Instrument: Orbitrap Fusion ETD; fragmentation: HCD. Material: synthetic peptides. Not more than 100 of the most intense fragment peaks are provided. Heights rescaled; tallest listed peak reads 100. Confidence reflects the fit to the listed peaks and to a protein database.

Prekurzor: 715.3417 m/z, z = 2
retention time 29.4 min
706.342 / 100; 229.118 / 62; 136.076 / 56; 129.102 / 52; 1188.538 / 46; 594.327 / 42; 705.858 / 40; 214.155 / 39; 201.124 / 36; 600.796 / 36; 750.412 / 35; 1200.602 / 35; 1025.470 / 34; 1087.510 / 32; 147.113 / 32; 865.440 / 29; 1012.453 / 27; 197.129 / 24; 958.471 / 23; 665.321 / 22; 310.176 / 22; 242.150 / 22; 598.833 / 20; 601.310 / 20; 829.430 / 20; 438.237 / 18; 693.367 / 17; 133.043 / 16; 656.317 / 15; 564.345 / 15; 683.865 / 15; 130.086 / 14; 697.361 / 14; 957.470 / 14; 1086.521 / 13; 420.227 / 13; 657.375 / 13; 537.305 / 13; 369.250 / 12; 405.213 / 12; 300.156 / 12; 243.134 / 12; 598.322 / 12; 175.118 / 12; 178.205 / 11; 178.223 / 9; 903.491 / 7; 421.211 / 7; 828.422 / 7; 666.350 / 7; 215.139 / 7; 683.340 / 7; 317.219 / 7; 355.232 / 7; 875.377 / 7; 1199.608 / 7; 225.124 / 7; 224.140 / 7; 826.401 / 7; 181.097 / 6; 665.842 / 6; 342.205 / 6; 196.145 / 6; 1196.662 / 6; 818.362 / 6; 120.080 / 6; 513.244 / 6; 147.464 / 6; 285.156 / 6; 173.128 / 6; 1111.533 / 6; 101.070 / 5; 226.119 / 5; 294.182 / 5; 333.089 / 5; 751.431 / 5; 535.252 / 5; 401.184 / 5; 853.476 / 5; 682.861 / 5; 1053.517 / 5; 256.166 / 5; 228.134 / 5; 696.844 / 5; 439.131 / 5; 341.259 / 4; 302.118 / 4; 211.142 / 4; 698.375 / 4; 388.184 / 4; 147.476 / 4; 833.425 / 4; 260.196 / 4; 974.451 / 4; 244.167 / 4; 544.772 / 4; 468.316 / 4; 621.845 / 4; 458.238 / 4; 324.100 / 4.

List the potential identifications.
QLYC[Carbamidomethyl]DGVGVQYK - high, 99%

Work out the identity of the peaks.
- precursor-H2O++, 706.342
- Y immonium, 136.076
- y(1)-H2O, 129.102
- y(10), 1188.538
- y(5), 594.327
- a(2), 214.155
- y(7), 750.412
- y(9), 1025.470
- y(1), 147.113
- y(8), 865.440
- y(2), 310.176
- b(2), 242.150
- y(3), 438.237
- C(cam) immonium, 133.043
- y(1)-NH3, 130.086
- y(3)-H2O, 420.227
- y(4), 537.305
- b(3), 405.213
- y(3)-NH3, 421.211
- b(8)-H2O, 875.377
- b(2)-NH3, 225.124
- b(2)-H2O, 224.140
- b(7)-H2O, 818.362
- y(9)++, 513.244
- int(GVQ), 285.156
- a(1), 101.070
- int(C[Carbamidomethyl]DG), 333.089
- int(VGV), 256.166
- int(YC[Carbamidomethyl]D), 439.131
- b(3)-NH3, 388.184
- b(9)-H2O, 974.451

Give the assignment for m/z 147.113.
The annotation at m/z 147.113 is y(1), which stands for the last residue (K), charge 1+.